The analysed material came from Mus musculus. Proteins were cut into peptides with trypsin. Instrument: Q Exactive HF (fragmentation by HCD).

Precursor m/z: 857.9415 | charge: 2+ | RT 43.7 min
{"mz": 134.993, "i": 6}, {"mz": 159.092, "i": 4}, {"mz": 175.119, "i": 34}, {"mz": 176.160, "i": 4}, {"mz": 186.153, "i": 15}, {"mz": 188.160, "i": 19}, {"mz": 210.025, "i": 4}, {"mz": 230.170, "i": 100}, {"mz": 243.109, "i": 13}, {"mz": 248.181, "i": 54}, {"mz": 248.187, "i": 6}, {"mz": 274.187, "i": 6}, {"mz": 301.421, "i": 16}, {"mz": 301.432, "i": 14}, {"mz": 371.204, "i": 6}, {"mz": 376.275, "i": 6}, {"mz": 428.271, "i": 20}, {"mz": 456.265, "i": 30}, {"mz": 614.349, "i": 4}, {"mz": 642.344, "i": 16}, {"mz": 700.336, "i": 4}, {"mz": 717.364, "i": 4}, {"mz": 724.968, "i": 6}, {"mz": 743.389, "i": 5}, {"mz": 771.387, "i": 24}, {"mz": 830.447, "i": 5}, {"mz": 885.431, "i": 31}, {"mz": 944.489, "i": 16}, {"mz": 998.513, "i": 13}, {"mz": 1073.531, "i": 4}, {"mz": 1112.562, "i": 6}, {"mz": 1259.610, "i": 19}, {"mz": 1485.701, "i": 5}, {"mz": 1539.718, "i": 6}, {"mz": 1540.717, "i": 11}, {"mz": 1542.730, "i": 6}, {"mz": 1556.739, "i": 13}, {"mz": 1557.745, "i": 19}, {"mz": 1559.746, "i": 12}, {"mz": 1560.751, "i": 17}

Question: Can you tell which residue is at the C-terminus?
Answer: Arginine [R].

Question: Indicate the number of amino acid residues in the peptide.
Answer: The peptide has 12 residues.

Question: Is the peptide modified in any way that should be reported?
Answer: Yes - a TMT 6/10/11-plex tag on the N-terminus.

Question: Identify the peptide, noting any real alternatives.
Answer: (tmt)-PEWENLNQSNVR
Posterior probability: 0.99
Could also be: none found

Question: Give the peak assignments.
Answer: 175.12 is y1 | 274.19 is y2 | 717.36 is y6 | 830.45 is y7 | 944.49 is y8 | 1073.53 is y9 | 1259.61 is y10 | 456.27 is b2 | 642.34 is b3 | 771.39 is b4 | 885.43 is b5 | 998.51 is b6 | 1112.56 is b7 | 371.20 is y3-17 | 700.34 is y6-17 | 428.27 is a2 | 614.35 is a3 | 743.39 is a4 | 243.11 is internal NQ | 159.09 is Imm-W | 230.17 is intact tag

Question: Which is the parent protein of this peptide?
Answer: Solute carrier family 12 member 5 (Slc12a5, Q91V14), residues 1059 to 1070.

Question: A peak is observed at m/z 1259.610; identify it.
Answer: m/z 1259.610 represents y10, namely the last 10 residues (WENLNQSNVR), charge 1+.

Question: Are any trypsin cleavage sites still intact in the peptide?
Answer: No site was missed.

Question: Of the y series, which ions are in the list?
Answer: y1, y2, y6, y7, y8, y9 and y10.